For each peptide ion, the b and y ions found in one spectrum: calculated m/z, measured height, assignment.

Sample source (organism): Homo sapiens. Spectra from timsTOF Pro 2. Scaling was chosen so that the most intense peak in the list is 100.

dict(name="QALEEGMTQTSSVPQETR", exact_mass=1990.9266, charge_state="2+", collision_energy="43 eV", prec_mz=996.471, data=[(630.32,43.36,"y5"),(1004.50,29.08,"y9"),(1176.52,48.97,"b11"),(1233.61,100.00,"y11"),(1362.62,51.03,"b13")])

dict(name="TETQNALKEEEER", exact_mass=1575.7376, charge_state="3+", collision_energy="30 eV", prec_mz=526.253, data=[(231.10,78.22,"b2"),(304.16,75.83,"y2"),(559.28,57.81,"y9++"),(562.25,76.32,"y4"),(574.25,54.05,"b5"),(623.31,68.70,"y10++"),(637.30,63.96,"b11++"),(645.28,64.94,"b6"),(673.83,100.00,"y11++"),(691.29,48.34,"y5"),(819.38,36.01,"y6"),(1003.51,48.80,"y8"),(1117.55,43.60,"y9")])

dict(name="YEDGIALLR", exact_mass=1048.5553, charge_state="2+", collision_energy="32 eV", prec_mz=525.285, data=[(293.11,53.52,"b2"),(401.29,61.52,"y3"),(465.16,65.48,"b4"),(472.32,52.64,"y4"),(642.43,35.40,"y6"),(757.46,79.64,"y7"),(762.37,69.48,"b7"),(886.50,100.00,"y8")])

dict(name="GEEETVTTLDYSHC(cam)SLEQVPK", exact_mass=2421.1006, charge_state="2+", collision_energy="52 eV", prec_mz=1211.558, data=[(244.17,92.77,"y2"),(316.11,100.00,"b3"),(445.16,38.55,"b4"),(600.34,15.66,"y5"),(645.27,78.32,"b6"),(800.45,64.45,"y7"),(960.48,22.89,"y8"),(1184.57,68.07,"y10"),(1238.54,58.45,"b11"),(1347.64,24.69,"y11"),(1462.66,44.58,"y12")])

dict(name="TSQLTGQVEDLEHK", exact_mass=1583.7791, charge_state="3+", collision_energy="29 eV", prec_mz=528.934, data=[(284.17,45.90,"y2"),(317.15,17.68,"b3"),(413.21,49.07,"y3"),(430.23,25.85,"b4"),(435.22,74.66,"y7++"),(499.25,25.85,"y8++"),(526.30,54.10,"y4"),(531.28,43.26,"b5"),(578.29,45.90,"y10++"),(588.30,31.93,"b6"),(634.83,31.13,"y11++"),(641.33,28.22,"y5"),(698.86,36.16,"y12++"),(716.36,33.76,"b7"),(742.37,46.97,"y13++"),(770.37,76.51,"y6"),(815.43,19.52,"b8"),(869.44,100.00,"y7"),(997.49,22.17,"y8"),(1054.52,13.45,"y9"),(1059.50,30.08,"b10"),(1155.56,7.39,"y10"),(1268.65,29.03,"y11")])